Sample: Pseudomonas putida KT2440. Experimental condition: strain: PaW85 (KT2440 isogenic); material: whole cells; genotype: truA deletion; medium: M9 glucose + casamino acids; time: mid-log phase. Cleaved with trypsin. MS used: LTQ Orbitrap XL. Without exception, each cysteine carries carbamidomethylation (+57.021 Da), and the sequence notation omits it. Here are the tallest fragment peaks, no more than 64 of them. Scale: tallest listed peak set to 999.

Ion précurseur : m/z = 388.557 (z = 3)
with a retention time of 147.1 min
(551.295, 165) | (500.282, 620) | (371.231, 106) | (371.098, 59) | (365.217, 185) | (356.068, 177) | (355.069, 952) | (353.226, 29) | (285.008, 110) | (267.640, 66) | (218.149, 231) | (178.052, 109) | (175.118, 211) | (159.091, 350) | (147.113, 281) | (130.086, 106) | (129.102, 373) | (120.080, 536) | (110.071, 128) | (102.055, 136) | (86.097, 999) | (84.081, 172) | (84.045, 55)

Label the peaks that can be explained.
84.045: Imm-E-H2O, 84.081: Imm-K-NH3, 86.097: Imm-L/I, 102.055: Imm-E, 120.080: Imm-F, 129.102: y1-H2O, 130.086: y1-NH3, 147.113: y1, 159.091: Imm-W, 218.149: y2, 267.640: y4-NH3^2, 353.226: b3-H2O, 365.217: y3, 500.282: b4, 551.295: y4

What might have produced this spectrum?
RITELWFAK - almost certain, 99%

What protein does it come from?
Dehydrogenase (PP_1663, Q88MB1), residues 192 to 200.

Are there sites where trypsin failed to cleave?
1, after R1.

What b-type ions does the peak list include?
b4.

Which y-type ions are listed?
y1, y2, y3 and y4.